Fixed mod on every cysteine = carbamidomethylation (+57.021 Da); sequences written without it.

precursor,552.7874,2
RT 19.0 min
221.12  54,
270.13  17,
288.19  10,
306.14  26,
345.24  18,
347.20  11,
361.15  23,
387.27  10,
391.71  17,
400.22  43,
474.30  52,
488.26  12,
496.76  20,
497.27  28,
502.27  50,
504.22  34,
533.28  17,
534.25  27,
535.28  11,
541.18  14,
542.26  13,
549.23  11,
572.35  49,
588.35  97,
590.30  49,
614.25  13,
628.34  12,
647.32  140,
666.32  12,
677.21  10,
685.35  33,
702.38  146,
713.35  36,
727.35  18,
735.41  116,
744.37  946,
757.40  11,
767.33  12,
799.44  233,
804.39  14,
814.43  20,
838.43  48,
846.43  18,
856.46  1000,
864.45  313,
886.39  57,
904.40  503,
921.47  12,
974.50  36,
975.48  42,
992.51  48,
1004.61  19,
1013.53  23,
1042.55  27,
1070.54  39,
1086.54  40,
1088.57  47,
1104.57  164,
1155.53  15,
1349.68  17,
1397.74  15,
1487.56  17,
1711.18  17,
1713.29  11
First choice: TFGPNNSVLR (99%)
Mods: none
Error: -11.0 ppm
Bonds covered: 7 of 9
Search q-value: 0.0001
Species: Periconia digitata
Residues whose order the peaks leave open: V8-R10
Peak assignments: {"221.12": "a2", "306.14": "b3", "387.27": "y3", "391.71": "y7-NH3^2", "400.22": "y7^2", "474.30": "y4", "502.27": "y9^2", "588.35": "y5", "614.25": "b6-NH3", "702.38": "y6", "799.44": "y7", "856.46": "y8", "1104.57": "parent"}
Probably co-isolated: SLCPGGWTAR (2+, m/z 552.76): y3 347.20, b3 361.15, y4 533.28, y5 590.30, y6 647.32, y7 744.37, y8 904.40

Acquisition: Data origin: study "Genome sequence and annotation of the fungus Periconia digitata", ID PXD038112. Sample from Periconia digitata. Conditions of this sample: strain: Y3 (CNCM I-4278); material: mycelium. The enzyme used for digestion was trypsin. These spectra were measured on timsTOF Pro.